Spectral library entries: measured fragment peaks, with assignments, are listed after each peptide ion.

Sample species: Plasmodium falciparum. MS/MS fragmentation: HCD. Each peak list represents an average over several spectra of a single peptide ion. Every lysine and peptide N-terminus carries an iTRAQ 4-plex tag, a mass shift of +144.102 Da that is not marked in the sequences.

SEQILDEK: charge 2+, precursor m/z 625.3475
110.071, 3; 136.075, 2;
145.109, 14 = whole tag; 163.119, 2;
232.140, 8 = b1; 246.193, 4;
291.215, 57 = y1; 333.188, 5 = a2;
361.183, 11 = b2; 378.210, 5;
400.243, 3; 401.246, 3;
402.247, 75 = y2-H2O; 404.299, 5;
420.257, 100 = y2; 446.201, 4;
461.247, 11 = a3; 471.233, 5 = b3-H2O;
488.243, 3; 489.204, 10;
489.242, 84 = b3; 507.267, 5;
535.284, 34 = y3; 556.322, 2;
574.332, 17 = a4; 584.317, 5 = b4-H2O;
600.321, 2; 602.327, 49 = b4;
607.330, 3; 615.836, 8;
616.341, 22 = parent-H2O(2+); 616.836, 29 = parent-NH3(2+);
648.368, 58 = y4; 715.411, 13 = b5;
760.468, 5; 761.453, 23 = y5;
806.411, 4; 812.425, 2 = b6-H2O;
813.411, 2 = b6-NH3; 830.437, 39 = b6;
846.368, 7; 872.486, 7 = y6-NH3;
889.508, 6 = y6; 959.479, 5 = b7;
1018.555, 6 = y7; 1088.567, 2;
1105.584, 18
Conf.: 99%

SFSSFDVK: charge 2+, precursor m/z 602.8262
129.102, 5; 145.109, 23 = whole tag;
226.118, 4; 228.182, 6;
232.141, 4 = b1; 237.134, 4;
246.193, 5; 291.215, 70 = y1;
328.205, 5; 362.252, 5;
390.209, 6; 390.283, 100 = y2;
402.247, 8; 403.254, 38;
404.299, 10; 448.229, 9 = b3-H2O;
493.288, 5; 503.959, 14;
504.293, 7; 505.310, 12 = y3;
508.794, 5; 509.294, 76;
512.620, 8; 517.252, 4;
518.342, 11; 519.253, 8;
533.306, 5; 535.264, 8 = b4-H2O;
541.653, 4; 546.338, 5;
550.311, 9; 550.649, 5;
555.988, 5; 568.817, 14;
570.302, 6; 574.331, 9;
574.675, 9; 575.010, 5;
577.823, 36; 583.335, 11;
583.670, 5; 589.011, 10;
589.344, 9; 593.321, 4;
593.822, 12 = parent-H2O(2+); 594.366, 6;
619.353, 10; 627.356, 13;
631.426, 9; 632.339, 12;
652.378, 9 = y4; 682.382, 7;
682.874, 17; 691.385, 5;
739.414, 11 = y5; 755.432, 6;
805.504, 15; 815.368, 30 = b6;
826.443, 14 = y6; 890.511, 5;
920.524, 5; 973.509, 9 = y7;
1017.580, 20; 1060.540, 14
Conf.: 99%

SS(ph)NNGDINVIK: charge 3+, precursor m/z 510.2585
102.055, 2; 110.071, 10;
129.102, 5; 133.061, 2;
136.076, 10; 141.103, 3;
145.108, 9 = whole tag; 169.098, 3;
175.120, 3; 183.114, 3;
184.073, 3; 185.166, 3;
186.124, 14 = int. NV-CO; 201.124, 5;
214.120, 6 = int. NV; 228.135, 7 = int. IN;
228.183, 5; 232.142, 4 = b1;
242.617, 2; 246.193, 4;
253.611, 3; 265.129, 2;
282.183, 4; 289.214, 4;
291.216, 100 = y1; 293.640, 2;
301.164, 6 = b2-H3PO4; 301.200, 5;
311.124, 4; 314.117, 3;
319.637, 2; 342.628, 2;
360.112, 2; 391.628, 3;
402.296, 5; 404.301, 92 = y2;
414.284, 2; 415.208, 9 = b3-H3PO4;
422.256, 2; 503.370, 19 = y3;
513.354, 3; 529.250, 3 = b4-H3PO4;
568.260, 2; 586.271, 4 = b5-H3PO4;
600.387, 8 = y4-NH3; 617.414, 18 = y4;
627.229, 6 = b4; 628.381, 2;
666.265, 3; 683.291, 14;
684.265, 6; 701.301, 26 = b6-H3PO4;
719.312, 5; 781.263, 3 = b6-H2O;
782.252, 10 = b6-NH3; 797.270, 2;
799.278, 49 = b6; 814.388, 3 = b7-H3PO4;
884.362, 2 = a7; 910.422, 3;
911.406, 2; 912.359, 6 = b7;
928.429, 4 = b8-H3PO4; 1026.406, 6 = b8
Conf.: 95%

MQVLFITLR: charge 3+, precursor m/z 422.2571
101.071, 5 = Imm-Q; 102.092, 3;
103.055, 3; 110.072, 3;
123.117, 5; 129.103, 4;
130.066, 4; 133.087, 10;
136.076, 8; 143.095, 3;
143.119, 3; 145.109, 17 = whole tag;
156.114, 5; 158.093, 14 = y1-NH3;
159.092, 3; 163.120, 3;
169.134, 3; 175.120, 54 = y1;
177.113, 3; 183.113, 3;
183.150, 3; 187.145, 31 = int. IT-CO;
188.611, 3; 193.139, 3;
197.129, 5 = int. IT-H2O; 202.109, 7;
215.140, 18 = int. IT; 229.633, 6;
233.166, 23 = int. LF-CO; 238.146, 4;
248.157, 7 = a1; 258.194, 4;
261.161, 12 = int. LF; 271.178, 16 = y2-NH3;
276.152, 25 = b1; 288.205, 13 = y2;
291.216, 13; 293.178, 5;
344.199, 6 = int. FIT-H2O; 345.224, 5;
354.215, 3; 362.210, 7 = int. FIT;
372.225, 12 = y3-NH3; 376.216, 7 = a2;
389.253, 59 = y3; 404.211, 100 = b2;
404.300, 5; 406.210, 6;
429.260, 5; 438.283, 3;
458.312, 3; 475.285, 24 = a3;
484.326, 5 = y4-H2O; 485.319, 3;
501.277, 2; 502.337, 49 = y4;
503.280, 87 = b3; 505.280, 7;
527.331, 4; 528.330, 5;
588.370, 4 = a4; 616.365, 19 = b4;
649.406, 56 = y5; 762.493, 4 = y6
Conf.: 99%